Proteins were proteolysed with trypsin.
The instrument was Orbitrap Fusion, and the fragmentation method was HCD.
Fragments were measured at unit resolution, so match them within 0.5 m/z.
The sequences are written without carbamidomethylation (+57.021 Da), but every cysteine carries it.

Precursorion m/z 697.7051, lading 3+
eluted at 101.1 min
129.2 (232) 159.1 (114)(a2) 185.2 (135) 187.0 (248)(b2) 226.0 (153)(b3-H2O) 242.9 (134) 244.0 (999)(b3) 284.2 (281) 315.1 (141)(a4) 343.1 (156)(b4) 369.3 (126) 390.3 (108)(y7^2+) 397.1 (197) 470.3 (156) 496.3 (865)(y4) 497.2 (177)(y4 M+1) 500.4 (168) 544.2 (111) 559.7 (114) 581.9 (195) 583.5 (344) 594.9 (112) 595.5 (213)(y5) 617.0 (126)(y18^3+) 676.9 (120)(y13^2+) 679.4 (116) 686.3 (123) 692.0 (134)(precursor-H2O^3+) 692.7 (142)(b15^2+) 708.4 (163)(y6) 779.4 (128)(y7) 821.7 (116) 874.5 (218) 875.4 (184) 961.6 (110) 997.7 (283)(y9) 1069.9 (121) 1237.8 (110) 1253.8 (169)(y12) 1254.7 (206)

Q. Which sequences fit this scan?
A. DAGVPDALVANAFAAIVPHSR - 0.99

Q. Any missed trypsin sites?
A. None were missed.

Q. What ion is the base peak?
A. m/z 244.0 represents b3, namely the first 3 residues (DAG), charge 1+.

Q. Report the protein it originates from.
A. NUDIX hydrolase (KEC54_15055, A0AAX3W9K4), residues 89 to 109 (shared; other genes: 2).

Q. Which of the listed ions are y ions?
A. y4, y5, y6, y7, y9, y12, y13 and y18.